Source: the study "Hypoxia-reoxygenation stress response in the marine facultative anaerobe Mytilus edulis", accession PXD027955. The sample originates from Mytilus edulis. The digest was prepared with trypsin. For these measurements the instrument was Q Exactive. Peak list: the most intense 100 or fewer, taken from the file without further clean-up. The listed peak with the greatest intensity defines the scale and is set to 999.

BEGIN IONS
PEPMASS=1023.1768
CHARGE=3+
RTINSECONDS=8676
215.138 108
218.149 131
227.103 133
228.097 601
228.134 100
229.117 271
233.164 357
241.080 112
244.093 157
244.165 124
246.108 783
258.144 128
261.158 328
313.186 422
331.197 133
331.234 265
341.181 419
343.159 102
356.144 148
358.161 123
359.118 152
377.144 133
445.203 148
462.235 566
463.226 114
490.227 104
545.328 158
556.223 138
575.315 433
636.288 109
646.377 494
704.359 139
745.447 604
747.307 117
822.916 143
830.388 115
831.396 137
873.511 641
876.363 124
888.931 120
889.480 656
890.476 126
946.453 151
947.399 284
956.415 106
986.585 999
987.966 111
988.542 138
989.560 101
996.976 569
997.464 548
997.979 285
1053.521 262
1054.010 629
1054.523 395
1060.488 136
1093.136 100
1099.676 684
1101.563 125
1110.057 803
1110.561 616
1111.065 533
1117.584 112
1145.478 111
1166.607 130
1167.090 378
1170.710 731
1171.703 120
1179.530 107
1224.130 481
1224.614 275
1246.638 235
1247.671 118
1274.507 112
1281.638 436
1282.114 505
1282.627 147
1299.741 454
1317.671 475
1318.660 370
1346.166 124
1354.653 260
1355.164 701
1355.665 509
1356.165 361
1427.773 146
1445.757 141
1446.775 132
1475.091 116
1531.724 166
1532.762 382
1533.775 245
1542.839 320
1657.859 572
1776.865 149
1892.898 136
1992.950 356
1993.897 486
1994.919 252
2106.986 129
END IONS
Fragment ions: 1110.057: y19++ | 246.108: b3+ | 1355.164: y23++ | 889.480: y7+ | 1110.561: y19++ 13C | 228.097: b3-H2O+ | 996.976: y17++ | 462.235: y3+ | 1111.065: y19++ 13C2 | 1355.665: y23++ 13C | 1224.130: y21++ | 1317.671: y11+ | 1281.638: y22++ | 575.315: y4+ | 341.181: b4-H2O+ | 1356.165: y23++ 13C2 | 1992.950: y17+ | 1053.521: y18++ | 1246.638: y10+ | 946.453: y16++ | 1776.865: y15+ | 445.203: y3-NH3+ | 1427.773: y12-H2O+ | 822.916: y14-NH3++ | 1445.757: y12+ | 704.359: y5+ | 988.542: y8+ | 831.396: b8-H2O+ | 1166.607: y20++ | 258.144: y2-H2O+ | 890.476: y7+ 13C | 1101.563: y19-NH3++ | 1346.166: y23-H2O++ | 358.161: int EEV | 888.931: y15++ | 1117.584: y9+ | 987.966: y17-H2O++
Best hit: SGTIFDN[Deamidated]ILITDDESKAEEVGKELWEK (0.95)
Precursor error: +5.4 ppm
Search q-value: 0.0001
From protein: Calreticulin (MEDL_18512, A0A8S3R7D4)
Position in protein: 323-349
Residues the ladder does not order: S1-T3, D13-S15, G21-K22, W25-K27